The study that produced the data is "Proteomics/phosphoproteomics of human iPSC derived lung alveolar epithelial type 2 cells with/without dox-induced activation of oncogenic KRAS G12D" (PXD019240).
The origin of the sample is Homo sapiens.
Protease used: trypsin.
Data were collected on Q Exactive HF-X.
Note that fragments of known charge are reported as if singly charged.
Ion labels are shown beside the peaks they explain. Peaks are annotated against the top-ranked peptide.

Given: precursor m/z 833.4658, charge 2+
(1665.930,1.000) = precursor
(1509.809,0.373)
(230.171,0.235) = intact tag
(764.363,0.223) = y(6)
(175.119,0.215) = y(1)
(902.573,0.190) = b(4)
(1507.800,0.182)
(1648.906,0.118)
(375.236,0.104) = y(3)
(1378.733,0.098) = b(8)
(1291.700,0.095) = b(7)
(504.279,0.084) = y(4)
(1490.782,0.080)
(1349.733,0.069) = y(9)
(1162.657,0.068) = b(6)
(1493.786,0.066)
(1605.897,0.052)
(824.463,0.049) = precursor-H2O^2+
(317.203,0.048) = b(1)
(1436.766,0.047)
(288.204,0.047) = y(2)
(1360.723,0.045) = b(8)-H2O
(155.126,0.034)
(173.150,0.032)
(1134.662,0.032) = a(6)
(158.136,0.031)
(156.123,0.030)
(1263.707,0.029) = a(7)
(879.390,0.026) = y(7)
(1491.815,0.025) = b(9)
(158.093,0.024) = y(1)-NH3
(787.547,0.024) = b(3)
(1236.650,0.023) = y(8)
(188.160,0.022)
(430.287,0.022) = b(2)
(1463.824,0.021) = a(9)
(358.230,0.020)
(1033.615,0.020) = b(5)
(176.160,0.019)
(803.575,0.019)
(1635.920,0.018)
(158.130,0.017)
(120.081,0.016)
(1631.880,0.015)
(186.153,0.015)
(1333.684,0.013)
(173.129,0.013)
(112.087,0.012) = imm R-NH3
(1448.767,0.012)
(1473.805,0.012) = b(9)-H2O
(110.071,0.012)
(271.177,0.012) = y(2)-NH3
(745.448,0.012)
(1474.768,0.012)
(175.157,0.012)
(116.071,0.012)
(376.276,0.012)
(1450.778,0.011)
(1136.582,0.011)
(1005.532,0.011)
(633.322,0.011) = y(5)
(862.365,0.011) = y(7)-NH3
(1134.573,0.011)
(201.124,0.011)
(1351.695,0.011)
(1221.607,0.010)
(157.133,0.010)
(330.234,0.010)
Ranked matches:
- [TMT6plex]-SLK[TMT6plex]DMEESIR 0.99
Mods: a TMT 6/10/11-plex tag on the N-terminus and a TMT 6/10/11-plex tag on K3
Formula: C65[13C]8H126N16[15N]2O23S
Calculated mass: 1664.9173 Da
Bonds covered: 9 of 9
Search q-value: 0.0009
Protein match: Glucosidase 2 subunit beta (PRKCSH, P14314)
Residues: 383-392
Order not shown by the fragments: none